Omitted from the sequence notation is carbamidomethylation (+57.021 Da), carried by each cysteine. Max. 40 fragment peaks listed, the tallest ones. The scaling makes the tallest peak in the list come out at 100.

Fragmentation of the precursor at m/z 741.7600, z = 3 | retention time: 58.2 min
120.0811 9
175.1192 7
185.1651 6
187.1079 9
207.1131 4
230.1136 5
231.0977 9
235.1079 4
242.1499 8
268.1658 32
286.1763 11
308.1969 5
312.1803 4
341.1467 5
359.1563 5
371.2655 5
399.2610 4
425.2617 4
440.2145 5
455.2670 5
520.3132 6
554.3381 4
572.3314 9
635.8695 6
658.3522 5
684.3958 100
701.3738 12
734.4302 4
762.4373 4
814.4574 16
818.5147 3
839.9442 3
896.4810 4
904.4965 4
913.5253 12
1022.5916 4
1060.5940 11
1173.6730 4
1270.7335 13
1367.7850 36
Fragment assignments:
imm(F): 120.0811
y_1: 175.1192
b_2: 187.1079
int(QT): 230.1136
int(TE): 231.0977
int(IQ): 242.1499
b_3-H2O: 268.1658
b_3: 286.1763
int(PPL): 308.1969
y_2: 312.1803
int(QTE-H2O): 341.1467
int(QTE): 359.1563
a_4: 371.2655
b_4: 399.2610
y_3: 425.2617
int(PPLF): 455.2670
int(PPLFV): 554.3381
y_4: 572.3314
y_10²⁺: 635.8695
y_11²⁺: 684.3958
y_5: 701.3738
y_6: 814.4574
y_15-NH3²⁺: 904.4965
y_7: 913.5253
y_8: 1060.5940
y_9: 1173.6730
y_10: 1270.7335
y_11: 1367.7850
Top candidate: VSVIQTEVPPLFVIEFLHR
Assignment confidence: confident, 99%
PTMs: none
Error: +5.3 ppm
Protein match: AP-3 complex subunit mu-1 (AP3M1, Q9Y2T2)
Position in protein: 67-85
Species: Homo sapiens
Measured neutral mass: 2222.258 Da
Residues whose order the peaks leave open: V1-S2, Q5-V8

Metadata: organism=Homo sapiens. The technique used to fragment the peptides was HCD.